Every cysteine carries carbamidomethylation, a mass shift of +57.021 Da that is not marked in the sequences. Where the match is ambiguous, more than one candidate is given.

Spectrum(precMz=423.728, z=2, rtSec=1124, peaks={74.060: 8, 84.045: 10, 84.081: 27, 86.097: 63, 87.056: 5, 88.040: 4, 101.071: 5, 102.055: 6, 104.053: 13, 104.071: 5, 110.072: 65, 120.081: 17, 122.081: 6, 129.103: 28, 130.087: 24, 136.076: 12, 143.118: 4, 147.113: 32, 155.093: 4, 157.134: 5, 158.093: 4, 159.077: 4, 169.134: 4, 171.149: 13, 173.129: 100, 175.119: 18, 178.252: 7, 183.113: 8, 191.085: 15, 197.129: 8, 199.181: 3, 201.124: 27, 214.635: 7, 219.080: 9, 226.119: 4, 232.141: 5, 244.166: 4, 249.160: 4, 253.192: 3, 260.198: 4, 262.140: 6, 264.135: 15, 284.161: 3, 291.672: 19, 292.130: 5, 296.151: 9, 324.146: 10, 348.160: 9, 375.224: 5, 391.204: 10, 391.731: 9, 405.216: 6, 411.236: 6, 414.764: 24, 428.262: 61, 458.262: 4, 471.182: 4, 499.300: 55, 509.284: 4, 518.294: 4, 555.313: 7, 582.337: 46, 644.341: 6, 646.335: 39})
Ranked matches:
* SLM[Oxidation]APVGR, 99%
Modified residues: oxidation on M3
Molecular formula: C35H63N11O11S
Calculated mass: 845.4429 Da
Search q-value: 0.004
Species: Homo sapiens
Observed mass: 845.441 Da
Termini: one end was not made by the enzyme
Order taken from the database: S1-L2, P5-V6
Fragment assignments: a(2) = 173.129 | imm(L/I) = 86.097 | y(4) = 428.262 | y(5) = 499.300 | y(6)-CH4SO = 582.337 | y(6) = 646.335 | b(2) = 201.124 | y(1) = 175.119 | internal-M[Oxidation]A-CO = 191.085 | imm(M) = 104.053 | b(3) = 348.160 | prec-CH4SO 2+ = 391.731 | internal-M[Oxidation]A = 219.080 | internal-PV = 197.129 | b(2)-H2O = 183.113 | y(4) 2+ = 214.635 | y(4)-NH3 = 411.236 | y(2) = 232.141 | y(1)-NH3 = 158.093 | internal-PV-CO = 169.134 | b(3)-CH4SO = 284.161

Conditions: The specimen is from Homo sapiens. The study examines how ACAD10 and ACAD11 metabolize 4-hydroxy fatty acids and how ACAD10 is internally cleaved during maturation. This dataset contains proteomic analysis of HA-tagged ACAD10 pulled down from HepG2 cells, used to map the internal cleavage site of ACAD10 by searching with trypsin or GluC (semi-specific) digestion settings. HA/SBP-tagged ACAD10 affinity-purified from HepG2 lysate with anti-HA or streptavidin beads; S-Trap digestion with trypsin/LysC; nano-LC reversed-phase C18 gradient; Orbitrap Fusion Lumos DDA with HCD, Orbitrap MS1/MS2; Proteome Discoverer Sequest search. Recorded for this sample: material: cell lysate affinity pull-down; extract: anti-HA pull-down. Enzyme used for proteolysis: trypsin. Note that the data were acquired on Orbitrap Fusion Lumos with HCD fragmentation.